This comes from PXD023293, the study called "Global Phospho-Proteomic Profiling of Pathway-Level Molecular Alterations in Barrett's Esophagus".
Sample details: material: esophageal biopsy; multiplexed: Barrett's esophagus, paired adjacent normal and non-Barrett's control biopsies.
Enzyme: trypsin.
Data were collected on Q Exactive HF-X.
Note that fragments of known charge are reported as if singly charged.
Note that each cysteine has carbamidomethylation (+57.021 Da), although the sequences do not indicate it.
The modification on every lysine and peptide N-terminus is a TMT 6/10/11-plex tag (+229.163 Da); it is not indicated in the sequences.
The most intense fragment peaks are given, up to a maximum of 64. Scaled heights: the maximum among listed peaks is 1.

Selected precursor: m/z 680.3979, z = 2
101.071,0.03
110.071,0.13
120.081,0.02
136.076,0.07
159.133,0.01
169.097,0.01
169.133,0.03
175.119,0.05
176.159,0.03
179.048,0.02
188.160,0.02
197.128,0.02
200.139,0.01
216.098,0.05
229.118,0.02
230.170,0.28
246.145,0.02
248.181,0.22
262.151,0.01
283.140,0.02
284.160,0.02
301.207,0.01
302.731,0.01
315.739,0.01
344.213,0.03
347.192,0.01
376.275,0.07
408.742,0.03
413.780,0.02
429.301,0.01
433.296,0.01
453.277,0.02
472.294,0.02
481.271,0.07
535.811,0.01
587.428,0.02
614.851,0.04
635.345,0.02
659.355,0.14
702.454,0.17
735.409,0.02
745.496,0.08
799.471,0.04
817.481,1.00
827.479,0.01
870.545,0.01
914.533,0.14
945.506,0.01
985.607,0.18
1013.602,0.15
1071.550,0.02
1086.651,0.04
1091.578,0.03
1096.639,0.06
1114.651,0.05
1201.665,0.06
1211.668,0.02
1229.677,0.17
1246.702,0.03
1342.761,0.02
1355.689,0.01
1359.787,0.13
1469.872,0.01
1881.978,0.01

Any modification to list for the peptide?
None.

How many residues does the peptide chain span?
Number of residues: 8.

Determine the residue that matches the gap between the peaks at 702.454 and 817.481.
The step is 115.027; aspartate (D) has residue mass 115.027 and matches it.

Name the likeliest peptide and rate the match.
KDDPVTNL
Estimated confidence: 0.99

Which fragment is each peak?
internal PV-28 169.133
internal PV 197.128
internal TN 216.098
y2-17 229.118
cleaved tag 230.170
y2 246.145
y3 347.192
b1 587.428
b7(2+) 614.851
b2 702.454
b3-18 799.471
b3 817.481
b4 914.533
a5 985.607
b5 1013.602
a6 1086.651
b6-18 1096.639
b6 1114.651
b7-17 1211.668
precursor 1359.787

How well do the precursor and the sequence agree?
The mass error is +0.1 ppm, as the calculated m/z is 680.3978.

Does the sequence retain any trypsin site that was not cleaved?
Cleavage was missed after K1, for a total of 1.

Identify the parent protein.
Alpha-actinin-4 (ACTN4, O43707), residues 217 to 224.

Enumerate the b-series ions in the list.
b1, b2, b3, b4, b5, b6 and b7.